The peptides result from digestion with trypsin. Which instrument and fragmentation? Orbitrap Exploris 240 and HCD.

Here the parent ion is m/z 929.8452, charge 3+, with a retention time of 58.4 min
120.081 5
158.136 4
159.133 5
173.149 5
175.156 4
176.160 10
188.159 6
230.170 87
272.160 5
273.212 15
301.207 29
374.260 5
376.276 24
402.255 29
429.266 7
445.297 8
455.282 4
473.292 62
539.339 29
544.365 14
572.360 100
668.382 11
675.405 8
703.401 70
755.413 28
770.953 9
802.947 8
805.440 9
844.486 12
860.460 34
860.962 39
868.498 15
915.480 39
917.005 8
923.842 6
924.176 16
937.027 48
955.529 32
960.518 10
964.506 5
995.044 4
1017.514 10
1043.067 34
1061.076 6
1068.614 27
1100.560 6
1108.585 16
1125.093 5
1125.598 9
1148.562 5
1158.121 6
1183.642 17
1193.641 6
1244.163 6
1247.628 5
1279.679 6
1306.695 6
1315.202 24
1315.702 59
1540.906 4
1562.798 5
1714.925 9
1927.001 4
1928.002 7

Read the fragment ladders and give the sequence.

The precursor m/z of 929.8452 at charge 3+ translates to a neutral mass of 2786.514 Da.

Take water plus a proton (19.018) as the start and read the y series from the C-terminus:
y1 376.276: +357.258 = K(+229.16)
y2 539.339: +163.063 = Y
y3 668.382: +129.043 = E
y4 755.413: +87.031 = S
y5 868.498: +113.085 = L/I
y6 955.529: +87.031 = S
y7 1068.614: +113.085 = L/I
y8 1183.642: +115.028 = D
y9 1540.906: +357.264 = K(+229.16)
Whole peptide (MH+) minus the last y ion: 1246.62 = a gap, not read here

b series, read from the N-terminus, starting from a proton (1.007):
b1 301.207: +300.200 = A with the terminal +229.16
b2 402.255: +101.048 = T
b3 473.292: +71.037 = A
b4 572.360: +99.068 = V
b5 703.401: +131.041 = M
b7 915.480: +212.079 = tentatively D + P, order unknown
b9 1100.560: +185.080 = tentatively A + N, or G + Q, order unknown
b10 1247.628: +147.068 = F

So far the sequence reads (tmt)-ATAVM<gap 212.079><gap 185.080>FK(tmt)DLSLSEYK(tmt), with masses in place of the unread parts. L is written for L/I.

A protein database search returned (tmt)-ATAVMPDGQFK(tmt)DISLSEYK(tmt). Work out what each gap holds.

PD weighs 212.080, for the gap of 212.079.
GQ weighs 185.080, for the gap of 185.080.
Total: 2786.513 Da calculated, 2786.514 Da from the precursor.

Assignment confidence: near certain, 99%
Identified fragments: 376.276 y1, 539.339 y2, 668.382 y3, 755.413 y4, 868.498 y5, 955.529 y6, 1068.614 y7, 1183.642 y8, 1540.906 y9, 770.953 y9++, 844.486 y10++, 937.027 y12++, 1043.067 y14++, 1108.585 y15++, 1158.121 y16++, 1193.641 y17++, 1244.163 y18++, 301.207 b1, 402.255 b2, 473.292 b3, 572.360 b4, 703.401 b5, 915.480 b7, 1100.560 b9, 1247.628 b10, 802.947 b11++, 860.460 b12++, 917.005 b13++, 960.518 b14++, 1125.093 b17++, 455.282 b3-H2O, 273.212 a1, 374.260 a2, 445.297 a3, 544.365 a4, 675.405 a5, 923.842 parent-H2O+++, 924.176 parent-NH3+++, 272.160 internal-TAV, 120.081 imm(F), 230.170 cleaved tag, 860.962 b12++ 13C, 1125.598 b17++ 13C